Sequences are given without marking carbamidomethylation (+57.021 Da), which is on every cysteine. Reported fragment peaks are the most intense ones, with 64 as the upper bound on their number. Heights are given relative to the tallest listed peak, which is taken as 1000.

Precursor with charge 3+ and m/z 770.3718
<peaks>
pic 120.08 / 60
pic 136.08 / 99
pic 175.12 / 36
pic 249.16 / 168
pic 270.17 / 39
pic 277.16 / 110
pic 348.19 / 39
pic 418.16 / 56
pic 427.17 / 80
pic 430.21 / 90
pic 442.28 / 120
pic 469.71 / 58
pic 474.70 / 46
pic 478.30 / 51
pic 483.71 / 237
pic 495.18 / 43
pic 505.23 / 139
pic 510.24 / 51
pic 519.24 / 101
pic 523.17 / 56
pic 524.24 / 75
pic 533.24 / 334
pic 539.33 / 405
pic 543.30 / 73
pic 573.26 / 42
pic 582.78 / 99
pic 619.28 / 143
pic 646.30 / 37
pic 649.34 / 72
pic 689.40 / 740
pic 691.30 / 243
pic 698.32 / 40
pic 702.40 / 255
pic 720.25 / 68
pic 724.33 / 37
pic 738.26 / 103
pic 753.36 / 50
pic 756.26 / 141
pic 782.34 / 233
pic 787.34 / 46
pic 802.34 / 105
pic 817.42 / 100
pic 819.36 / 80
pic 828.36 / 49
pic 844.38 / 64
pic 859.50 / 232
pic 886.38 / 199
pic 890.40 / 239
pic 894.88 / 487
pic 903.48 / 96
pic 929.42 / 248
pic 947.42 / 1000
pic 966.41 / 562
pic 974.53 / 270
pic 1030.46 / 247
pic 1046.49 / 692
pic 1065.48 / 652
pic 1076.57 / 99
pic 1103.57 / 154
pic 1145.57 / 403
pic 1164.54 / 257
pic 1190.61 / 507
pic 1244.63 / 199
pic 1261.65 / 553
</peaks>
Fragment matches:
505.23: y5
691.30: y6
819.36: y7
890.40: y8
947.42: y9
1046.49: y10
1145.57: y11
1244.63: y12
756.26: b7
427.17: b8^2
966.41: b9
483.71: b9^2
1065.48: b10
533.24: b10^2
1164.54: b11
582.78: b11^2
802.34: y7-17
929.42: y9-18
738.26: b7-18
418.16: b8-18^2
474.70: b9-18^2
524.24: b10-18^2
Peptide call: QCHGEGSPLVVVVGAQWGDEGK [0.98]
Mods: only the fixed ones
Calculated monoisotopic mass: 2308.0906 Da
Mass error: +1.3 ppm
Cleavages seen: 11 of 21
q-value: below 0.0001
Protein: Adenylosuccinate synthetase (BN1205_109530, B9QP78)
Protein positions: 27-48
Taxon: Toxoplasma gondii
Measured neutral mass: 2308.094 Da
Residues the ladder does not order: Q1-S7, G18-K22

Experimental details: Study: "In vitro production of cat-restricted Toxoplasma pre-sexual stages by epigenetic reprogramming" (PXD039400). The study's record names Homo sapiens and Toxoplasma gondii RH. Sample details: strain: RH AP2XII-1 mAID / AP2XI-2 mAID; material: infected human foreskin fibroblast cells; genotype: AP2XII-1 and AP2XI-2 conditional double knockdown (auxin-inducible degron); treatment: indole-3-acetic acid (AP2 depletion); time: 48 h; medium: DMEM with 10% fetal bovine serum. Proteins were cut into peptides with trypsin. Data were collected on Q Exactive HF.